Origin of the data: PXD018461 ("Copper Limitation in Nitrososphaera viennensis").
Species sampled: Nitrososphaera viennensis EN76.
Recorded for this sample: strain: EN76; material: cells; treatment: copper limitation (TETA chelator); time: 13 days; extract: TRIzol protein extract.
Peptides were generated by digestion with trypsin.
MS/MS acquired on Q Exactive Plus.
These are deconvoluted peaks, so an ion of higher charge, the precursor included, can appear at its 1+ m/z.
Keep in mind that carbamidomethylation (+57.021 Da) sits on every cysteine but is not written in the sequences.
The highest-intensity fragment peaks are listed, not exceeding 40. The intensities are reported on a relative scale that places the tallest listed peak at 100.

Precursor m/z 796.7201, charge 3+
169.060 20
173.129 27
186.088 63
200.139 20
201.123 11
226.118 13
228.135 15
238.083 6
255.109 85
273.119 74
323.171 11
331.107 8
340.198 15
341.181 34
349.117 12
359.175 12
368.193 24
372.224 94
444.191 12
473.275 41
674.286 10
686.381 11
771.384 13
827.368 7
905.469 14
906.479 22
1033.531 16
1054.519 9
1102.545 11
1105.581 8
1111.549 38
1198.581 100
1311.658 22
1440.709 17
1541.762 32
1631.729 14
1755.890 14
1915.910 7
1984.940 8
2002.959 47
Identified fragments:
  1198.581 y12
  372.224 y3
  255.109 b3-H2O
  273.119 b3
  186.088 b2
  2002.959 y19
  473.275 y4
  1111.549 y11
  1541.762 y15
  173.129 internal SI-CO
  368.193 b4-H2O
  1311.658 y13
  169.060 b2-NH3
  1440.709 y14
  228.135 y4-H2O++
  1755.890 y17
  226.118 internal PQ
  771.384 y15++
  349.117 internal SCT
  201.123 internal SI
  686.381 y6
  1054.519 y10
  1984.940 y19-H2O
  331.107 internal SCT-H2O
Matches:
1. ANSISCTLTEISGGSSHNVTPQK: 99%
Modified residues: only the fixed ones
Molecular formula: C97H162N30O38S
Theoretical neutral mass: 2387.1387 Da
Backbone bonds with an ion: 13 of 22
From protein: Putative [LysW]-lysine/[LysW]-ornithine hydrolase (lysK, A0A060HLK9)
Protein positions: 209-231
Organism: Nitrososphaera viennensis
Neutral mass: 2387.138 Da
Residues the ladder does not order: A1-N2, S5-C6, T7-L8, G14-H17, N18-V19, P21-K23